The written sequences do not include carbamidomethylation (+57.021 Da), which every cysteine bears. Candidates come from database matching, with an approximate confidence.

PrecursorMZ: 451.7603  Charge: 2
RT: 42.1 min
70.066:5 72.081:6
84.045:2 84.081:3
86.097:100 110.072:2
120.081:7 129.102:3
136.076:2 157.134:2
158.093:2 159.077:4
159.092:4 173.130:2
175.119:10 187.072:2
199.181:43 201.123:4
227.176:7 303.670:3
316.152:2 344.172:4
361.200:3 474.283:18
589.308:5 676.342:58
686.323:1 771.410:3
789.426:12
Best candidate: LLSDLWR 99%
Matched intensity: 87%
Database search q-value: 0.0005
Marked peaks:
175.119 → y1
361.200 → y2
474.283 → y3
589.308 → y4
676.342 → y5
789.426 → y6
227.176 → b2
158.093 → y1-NH3
344.172 → y2-NH3
771.410 → y6-H2O
199.181 → a2
173.130 → int LS-CO
201.123 → int LS
316.152 → int LSD
86.097 → L/I immonium
159.092 → W immonium

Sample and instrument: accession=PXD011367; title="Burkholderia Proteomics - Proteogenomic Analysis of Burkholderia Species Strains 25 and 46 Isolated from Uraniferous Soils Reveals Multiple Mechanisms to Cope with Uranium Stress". The sample analysed here came from Burkholderia sp. H5.7(2011). Conditions of this sample: strain: SRS-46; genome: SAMN08567954; material: cells; treatment: untreated (no uranium); dose: 0 µM uranium; time: 1 day; medium: 4 M medium with 0.04% yeast extract. The protease used was trypsin. Acquisition was done on Q Exactive.